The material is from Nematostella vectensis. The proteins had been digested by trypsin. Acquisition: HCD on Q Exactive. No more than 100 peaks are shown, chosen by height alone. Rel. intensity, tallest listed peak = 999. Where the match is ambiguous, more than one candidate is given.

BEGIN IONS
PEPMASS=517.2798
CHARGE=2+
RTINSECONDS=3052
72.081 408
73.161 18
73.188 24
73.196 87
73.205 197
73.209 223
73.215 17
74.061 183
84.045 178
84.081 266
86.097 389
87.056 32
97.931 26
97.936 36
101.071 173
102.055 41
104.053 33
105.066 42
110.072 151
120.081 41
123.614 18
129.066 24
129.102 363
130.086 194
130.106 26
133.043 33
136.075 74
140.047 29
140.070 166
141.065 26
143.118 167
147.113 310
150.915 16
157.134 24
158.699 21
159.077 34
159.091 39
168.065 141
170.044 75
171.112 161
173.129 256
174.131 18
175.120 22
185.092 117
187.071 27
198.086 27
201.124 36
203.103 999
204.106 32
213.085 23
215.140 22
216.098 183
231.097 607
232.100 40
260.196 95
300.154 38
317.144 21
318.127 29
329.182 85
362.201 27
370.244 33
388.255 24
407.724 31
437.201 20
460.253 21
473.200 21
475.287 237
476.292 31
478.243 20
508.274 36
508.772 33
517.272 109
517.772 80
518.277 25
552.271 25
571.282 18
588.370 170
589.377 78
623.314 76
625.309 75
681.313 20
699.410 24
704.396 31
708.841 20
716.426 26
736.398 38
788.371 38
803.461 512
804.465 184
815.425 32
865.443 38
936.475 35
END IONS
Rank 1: TESQLSQLK 0.99
PTMs: none
Monoisotopic mass: 1032.5451 Da
Precursor mass error: -0.1 ppm
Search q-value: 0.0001
Protein: Neuroglian (NEMVEDRAFT_v1g240518, A7RT95)
Protein's organism: Nematostella vectensis
Order taken from the database: T1-E2
Peak labels: 74.061 (a1); 84.045 (imm(E-H2O)); 84.081 (imm(K-NH3)); 86.097 (imm(L/I)); 101.071 (imm(Q)); 102.055 (imm(E)); 129.102 (y1-H2O); 130.086 (y1-NH3); 130.106 (y1-H2O 13C); 147.113 (y1); 173.129 (int(LS-CO)); 174.131 (int(LS-CO) 13C); 198.086 (int(SQ-H2O)); 201.124 (int(LS)); 203.103 (a2); 204.106 (a2 13C); 213.085 (b2-H2O); 216.098 (int(SQ)); 231.097 (b2); 232.100 (b2 13C); 260.196 (y2); 318.127 (b3); 329.182 (int(SQL)); 370.244 (y3-H2O); 388.255 (y3); 475.287 (y4); 476.292 (y4 13C); 508.274 (precursor-H2O++); 508.772 (precursor-H2O++ 13C); 588.370 (y5); 589.377 (y5 13C); 716.426 (y6); 803.461 (y7); 804.465 (y7 13C)